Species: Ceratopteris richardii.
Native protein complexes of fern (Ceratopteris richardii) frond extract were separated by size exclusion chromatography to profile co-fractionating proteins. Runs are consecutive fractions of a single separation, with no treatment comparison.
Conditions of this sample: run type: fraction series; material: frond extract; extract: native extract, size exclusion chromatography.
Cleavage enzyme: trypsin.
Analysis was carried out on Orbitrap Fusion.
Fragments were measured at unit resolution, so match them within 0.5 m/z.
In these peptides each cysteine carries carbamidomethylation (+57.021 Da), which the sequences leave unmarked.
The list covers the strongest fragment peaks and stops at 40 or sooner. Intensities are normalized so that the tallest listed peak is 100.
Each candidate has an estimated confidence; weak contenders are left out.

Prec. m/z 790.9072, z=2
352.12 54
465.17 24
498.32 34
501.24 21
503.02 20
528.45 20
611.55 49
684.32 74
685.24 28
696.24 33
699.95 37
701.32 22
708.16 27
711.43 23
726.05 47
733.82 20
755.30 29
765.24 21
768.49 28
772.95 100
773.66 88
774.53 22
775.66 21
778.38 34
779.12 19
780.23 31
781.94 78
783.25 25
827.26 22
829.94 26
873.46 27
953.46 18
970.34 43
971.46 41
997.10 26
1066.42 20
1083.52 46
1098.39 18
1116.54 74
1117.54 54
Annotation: 498.32 = y4 | 611.55 = y5 | 873.46 = y7 | 1116.54 = y9 | 684.32 = y11++ | 352.12 = b3 | 465.17 = b4 | 708.16 = b6 | 970.34 = b8 | 1083.52 = b9 | 1066.42 = b9-NH3 | 781.94 = p-H2O++ | 1117.54 = y9 M+1
What it could be:
1. [+42.0106]-GDHINEFDIPLLR (99%)
Calculated monoisotopic mass: 1579.7995 Da | Precursor mass error: +0.2 ppm | Bond coverage: 6 of 12 | Taxon: Ceratopteris richardii | Precursor neutral mass: 1579.800 Da | Order not fixed by the main ion series: G1-D2, N5-E6, F7-D8, P10-R13